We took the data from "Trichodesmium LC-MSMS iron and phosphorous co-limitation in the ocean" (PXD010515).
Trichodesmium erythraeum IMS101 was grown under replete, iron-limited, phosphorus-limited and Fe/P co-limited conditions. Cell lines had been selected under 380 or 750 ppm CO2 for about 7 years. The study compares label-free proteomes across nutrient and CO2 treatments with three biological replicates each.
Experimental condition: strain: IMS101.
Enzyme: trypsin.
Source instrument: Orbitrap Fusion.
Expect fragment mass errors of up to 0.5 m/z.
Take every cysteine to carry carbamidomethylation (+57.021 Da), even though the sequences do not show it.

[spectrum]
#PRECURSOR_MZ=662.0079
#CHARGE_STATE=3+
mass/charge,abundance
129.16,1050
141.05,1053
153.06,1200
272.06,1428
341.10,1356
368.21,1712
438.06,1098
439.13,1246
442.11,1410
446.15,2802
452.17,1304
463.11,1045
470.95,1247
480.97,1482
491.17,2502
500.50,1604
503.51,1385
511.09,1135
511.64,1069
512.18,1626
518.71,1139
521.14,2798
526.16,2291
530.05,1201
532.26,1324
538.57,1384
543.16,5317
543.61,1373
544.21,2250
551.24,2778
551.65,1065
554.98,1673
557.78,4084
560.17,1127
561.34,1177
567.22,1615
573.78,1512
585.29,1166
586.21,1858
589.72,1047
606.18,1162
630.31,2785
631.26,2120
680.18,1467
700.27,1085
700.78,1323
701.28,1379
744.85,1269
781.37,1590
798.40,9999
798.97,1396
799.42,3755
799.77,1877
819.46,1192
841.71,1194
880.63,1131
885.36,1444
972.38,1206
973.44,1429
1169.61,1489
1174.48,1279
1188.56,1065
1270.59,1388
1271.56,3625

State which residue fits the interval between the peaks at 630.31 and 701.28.
That is a gap of 70.97, so it matches alanine (A) (residue mass 71.04).

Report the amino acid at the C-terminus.
Arginine, written R.

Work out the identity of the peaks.
| m/z | ion |
|---|---|
| 272.06 | y5^2+ |
| 368.21 | b4-H2O |
| 446.15 | y4 |
| 526.16 | y5-NH3 |
| 543.16 | y5 |
| 543.61 | y11^2+ |
| 586.21 | b6 |
| 630.31 | y6 |
| 700.27 | y14^2+ |
| 701.28 | y7 |
| 781.37 | y8-NH3 |
| 798.40 | y8 |
| 799.77 | y16^2+ |
| 885.36 | y9 |
| 972.38 | y10 |
| 1270.59 | y13 |

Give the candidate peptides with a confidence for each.
#1 QSAVSLKPSNSSPASPPSSR, 99%